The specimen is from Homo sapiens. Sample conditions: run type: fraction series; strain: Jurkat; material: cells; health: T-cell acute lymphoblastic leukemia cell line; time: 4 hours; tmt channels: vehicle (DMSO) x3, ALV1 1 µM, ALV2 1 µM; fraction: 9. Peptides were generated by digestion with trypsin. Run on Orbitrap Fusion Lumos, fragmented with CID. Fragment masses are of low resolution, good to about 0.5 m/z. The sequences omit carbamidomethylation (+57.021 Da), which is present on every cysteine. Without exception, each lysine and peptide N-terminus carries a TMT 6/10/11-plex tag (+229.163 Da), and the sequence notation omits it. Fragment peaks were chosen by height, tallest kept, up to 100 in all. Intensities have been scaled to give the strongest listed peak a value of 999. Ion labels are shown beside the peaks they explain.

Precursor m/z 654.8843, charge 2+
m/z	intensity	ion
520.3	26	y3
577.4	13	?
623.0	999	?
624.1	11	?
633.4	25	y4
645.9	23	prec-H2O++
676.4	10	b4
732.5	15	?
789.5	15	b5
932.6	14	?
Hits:
* M[Oxidation]AEVIGSK - probable
Modified residues: oxidation on M1
Monoisotopic mass: 1307.7525 Da
Error: +1.2 ppm
Cleavages seen: 2 of 7
Source protein: Midasin (MDN1, Q9NU22)
Protein positions: 593-600
Taxon: Homo sapiens
Neutral mass: 1307.754 Da
Order not fixed by the main ion series: M1-V4, G6-K8